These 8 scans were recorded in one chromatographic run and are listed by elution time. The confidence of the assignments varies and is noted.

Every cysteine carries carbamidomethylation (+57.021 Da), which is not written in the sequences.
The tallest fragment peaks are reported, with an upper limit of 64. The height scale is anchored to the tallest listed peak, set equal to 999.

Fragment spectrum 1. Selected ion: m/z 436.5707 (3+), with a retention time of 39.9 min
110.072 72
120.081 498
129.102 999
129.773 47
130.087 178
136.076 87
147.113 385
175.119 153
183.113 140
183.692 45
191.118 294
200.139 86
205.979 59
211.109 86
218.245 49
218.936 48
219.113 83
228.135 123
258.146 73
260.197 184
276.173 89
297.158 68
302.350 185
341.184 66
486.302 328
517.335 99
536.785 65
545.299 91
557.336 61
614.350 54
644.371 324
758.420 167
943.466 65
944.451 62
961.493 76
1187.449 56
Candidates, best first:
- AFKENSNSGIIK (90%)
Mass error: +1.6 ppm
Source protein: Altered inheritance rate of mitochondria protein 25 (AIM25, P47140)
Annotated peaks: [(120.081, "imm(F)"), (129.102, "y1-H2O+"), (130.087, "y1-NH3+"), (147.113, "y1+"), (191.118, "a2+"), (219.113, "b2+"), (258.146, "int SGI"), (260.197, "y2+"), (517.335, "y5+"), (536.785, "y10-NH3++"), (545.299, "y10++"), (614.350, "y6-NH3+"), (961.493, "y9+")]

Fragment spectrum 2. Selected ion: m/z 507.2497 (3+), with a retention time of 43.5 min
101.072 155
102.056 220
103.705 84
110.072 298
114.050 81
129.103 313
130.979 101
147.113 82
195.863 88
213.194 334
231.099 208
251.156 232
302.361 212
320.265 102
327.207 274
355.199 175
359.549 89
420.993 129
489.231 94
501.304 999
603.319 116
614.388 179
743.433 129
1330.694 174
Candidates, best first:
- M[+15.9949]KDEQEELPTGVK (90%)
Mass error: +2.4 ppm
Source protein: Protein SOV1, mitochondrial (SOV1, Q04748)
Annotated peaks: [(101.072, "imm(Q)"), (102.056, "imm(E)"), (129.103, "y1-H2O+"), (147.113, "y1+"), (251.156, "y5++"), (355.199, "int PTGV"), (501.304, "y5+"), (614.388, "y6+"), (743.433, "y7+")]

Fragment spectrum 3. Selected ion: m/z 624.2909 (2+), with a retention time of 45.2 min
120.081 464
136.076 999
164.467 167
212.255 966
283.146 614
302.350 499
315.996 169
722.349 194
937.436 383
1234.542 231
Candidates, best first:
- YFTNCQVSTK (60%)
Annotated peaks: [(120.081, "imm(F)"), (136.076, "imm(Y)"), (283.146, "a2+"), (722.349, "y6+"), (937.436, "y8+")]

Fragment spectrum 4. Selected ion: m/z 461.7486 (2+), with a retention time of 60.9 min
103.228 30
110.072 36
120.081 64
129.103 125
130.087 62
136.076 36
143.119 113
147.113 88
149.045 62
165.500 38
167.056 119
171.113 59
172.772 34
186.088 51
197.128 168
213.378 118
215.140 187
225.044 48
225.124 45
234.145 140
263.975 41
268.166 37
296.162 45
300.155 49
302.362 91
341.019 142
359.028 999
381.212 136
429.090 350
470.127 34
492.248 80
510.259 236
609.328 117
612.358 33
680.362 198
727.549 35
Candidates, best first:
- ELAVEFSK (99%)
Mass error: +2.1 ppm
Source protein: Mitochondrial ATPase complex subunit ATP10 (ATP10, P18496)
Annotated peaks: [(120.081, "imm(F)"), (129.103, "y1-H2O+"), (130.087, "y1-NH3+"), (147.113, "y1+"), (215.140, "a2+"), (225.124, "b2-H2O+"), (234.145, "y2+"), (296.162, "b3-H2O+"), (300.155, "int AVE"), (381.212, "y3+"), (492.248, "y4-H2O+"), (510.259, "y4+"), (609.328, "y5+"), (680.362, "y6+")]

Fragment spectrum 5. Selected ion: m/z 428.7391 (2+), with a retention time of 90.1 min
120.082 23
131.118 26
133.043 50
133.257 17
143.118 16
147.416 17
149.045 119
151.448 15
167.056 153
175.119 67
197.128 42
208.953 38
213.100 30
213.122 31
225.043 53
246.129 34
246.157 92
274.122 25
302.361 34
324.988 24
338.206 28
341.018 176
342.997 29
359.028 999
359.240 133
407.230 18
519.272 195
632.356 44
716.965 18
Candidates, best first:
- [-17.0265]-QLLCLAR (99%)
Mass error: -0.0 ppm
Annotated peaks: [(133.043, "imm(C(cam))"), (175.119, "y1+"), (197.128, "a2+"), (246.157, "y2+"), (338.206, "b3+"), (359.240, "y3+"), (519.272, "y4+"), (632.356, "y5+")]

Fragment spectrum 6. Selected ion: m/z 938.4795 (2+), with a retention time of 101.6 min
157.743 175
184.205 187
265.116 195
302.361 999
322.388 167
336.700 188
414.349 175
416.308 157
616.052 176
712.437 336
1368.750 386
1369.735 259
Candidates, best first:
- YTDQPEGPIYPLDVLR (60%)
Annotated peaks: [(265.116, "b2+"), (712.437, "y6+"), (1368.750, "y12+")]

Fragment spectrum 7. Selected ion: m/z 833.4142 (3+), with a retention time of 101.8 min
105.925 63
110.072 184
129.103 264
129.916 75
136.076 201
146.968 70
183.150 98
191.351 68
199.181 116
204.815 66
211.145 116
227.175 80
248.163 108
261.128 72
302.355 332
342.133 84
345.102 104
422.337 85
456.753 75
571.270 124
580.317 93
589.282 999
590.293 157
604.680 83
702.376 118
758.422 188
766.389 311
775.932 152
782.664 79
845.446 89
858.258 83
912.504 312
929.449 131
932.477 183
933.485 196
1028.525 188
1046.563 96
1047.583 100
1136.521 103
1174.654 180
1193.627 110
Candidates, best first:
- HDLTLWYVENNSNPLLPEDTK (90%)
Mass error: +3.3 ppm
Source protein: Dolichyl-phosphate-mannose--protein mannosyltransferase 1 (PMT1, P33775)
Annotated peaks: [(110.072, "imm(H)"), (129.103, "y1-H2O+"), (136.076, "imm(Y)"), (183.150, "int PL-CO"), (199.181, "int LL-CO"), (211.145, "int PL"), (227.175, "int LL"), (248.163, "y2+"), (456.753, "y8++"), (571.270, "y5-H2O+"), (580.317, "b5+"), (589.282, "y5+"), (702.376, "y6+"), (766.389, "b6+"), (912.504, "y8+"), (929.449, "b7+"), (1028.525, "b8+")]

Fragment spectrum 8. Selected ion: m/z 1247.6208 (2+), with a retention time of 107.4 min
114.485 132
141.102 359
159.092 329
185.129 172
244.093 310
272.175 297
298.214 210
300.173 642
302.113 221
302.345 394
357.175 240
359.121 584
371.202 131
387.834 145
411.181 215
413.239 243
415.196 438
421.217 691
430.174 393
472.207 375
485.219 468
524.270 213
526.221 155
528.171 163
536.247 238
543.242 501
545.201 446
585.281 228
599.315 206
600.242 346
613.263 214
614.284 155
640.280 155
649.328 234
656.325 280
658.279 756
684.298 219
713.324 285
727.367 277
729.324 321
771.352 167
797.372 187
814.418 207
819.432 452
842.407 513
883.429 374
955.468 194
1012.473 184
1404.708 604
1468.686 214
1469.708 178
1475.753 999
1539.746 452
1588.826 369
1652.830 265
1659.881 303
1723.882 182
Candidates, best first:
- LWDQDIAIAGTGQIEGLLDYM[+15.9949]R (99%)
Mass error: +2.4 ppm
Source protein: Cytochrome b-c1 complex subunit 1, mitochondrial (COR1, P07256)
Annotated peaks: [(159.092, "imm(W)"), (272.175, "a2+"), (298.214, "int IAI"), (300.173, "b2+"), (357.175, "int QDI"), (359.121, "int DQD"), (413.239, "int DIAI"), (415.196, "b3+"), (421.217, "y3-CH4SO+"), (430.174, "int WDQ"), (485.219, "y3+"), (526.221, "b4-NH3+"), (536.247, "y4-CH4SO+"), (545.201, "int WDQD"), (600.242, "y4+"), (640.280, "b5-H2O+"), (649.328, "y5-CH4SO+"), (658.279, "b5+"), (713.324, "y5+"), (771.352, "b6+"), (819.432, "y7-CH4SO+"), (842.407, "b7+"), (883.429, "y7+"), (1012.473, "y8+"), (1404.708, "y13-CH4SO+"), (1468.686, "y13+"), (1475.753, "y14-CH4SO+"), (1539.746, "y14+"), (1588.826, "y15-CH4SO+"), (1652.830, "y15+"), (1723.882, "y16+")]

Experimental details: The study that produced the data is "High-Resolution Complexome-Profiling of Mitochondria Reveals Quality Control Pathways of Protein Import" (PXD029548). Species sampled: Saccharomyces cerevisiae. The sample: material: isolated mitochondria; extract: digitonin-solubilised protein complexes, blue native gel slice; fraction: gel slice 113. Digestion: trypsin. The mass spectrometer used for acquisition was Orbitrap Exploris 480.